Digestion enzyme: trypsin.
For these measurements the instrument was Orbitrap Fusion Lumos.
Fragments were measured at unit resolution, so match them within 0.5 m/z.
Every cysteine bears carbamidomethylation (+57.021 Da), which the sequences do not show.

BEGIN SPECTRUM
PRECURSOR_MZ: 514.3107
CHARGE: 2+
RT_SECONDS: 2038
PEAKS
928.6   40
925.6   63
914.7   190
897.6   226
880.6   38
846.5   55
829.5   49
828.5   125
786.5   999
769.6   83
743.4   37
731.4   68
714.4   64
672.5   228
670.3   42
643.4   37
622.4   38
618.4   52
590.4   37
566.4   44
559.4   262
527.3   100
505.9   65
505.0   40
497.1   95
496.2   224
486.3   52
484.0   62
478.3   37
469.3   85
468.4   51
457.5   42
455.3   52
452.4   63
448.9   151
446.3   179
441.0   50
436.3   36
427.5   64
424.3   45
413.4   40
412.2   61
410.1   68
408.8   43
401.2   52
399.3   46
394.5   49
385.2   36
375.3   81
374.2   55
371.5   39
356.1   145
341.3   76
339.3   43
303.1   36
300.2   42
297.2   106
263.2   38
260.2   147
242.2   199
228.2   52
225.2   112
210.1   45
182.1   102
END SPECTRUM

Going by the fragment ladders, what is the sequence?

In neutral form, the 2+ precursor at m/z 514.3107 has a mass of 1026.607 Da.

For the y series, read from the C-terminus and start from water plus a proton (19.018):
y2 260.2: +241.2 = maybe K/Q + L/I; order not shown
y3 375.3: +115.1 = D
y4 446.3: +71.0 = A
y5 559.4: +113.1 = L/I
y6 672.5: +113.1 = L/I
y7 786.5: +114.0 = N
y8 914.7: +128.2 = K/Q
Final y -> MH+: 112.9 = L/I

b series, N-terminal end first, starting from the mass of a proton (1.007):
b2 242.2: +241.2 = maybe K/Q + L/I; order not shown
b3 356.1: +113.9 = N
b4 469.3: +113.2 = L/I

Partial sequence: L(K/Q)NLLAD(241.2 Da). Each L may be isoleucine.

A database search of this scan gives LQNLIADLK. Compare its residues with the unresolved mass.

Gap 241.2 -> LK (241.179)
The peptide's calculated mass is 1026.607 Da.

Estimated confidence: 99%
Annotation:
m/z 786.5: y7
m/z 559.4: y5
m/z 672.5: y6
m/z 897.6: y8-NH3
m/z 242.2: b2
m/z 914.7: y8
m/z 446.3: y4
m/z 448.9: y8-H2O++
m/z 260.2: y2
m/z 356.1: b3
m/z 225.2: b2-NH3
m/z 469.3: b4
m/z 769.6: y7-NH3
m/z 375.3: y3
m/z 339.3: b3-NH3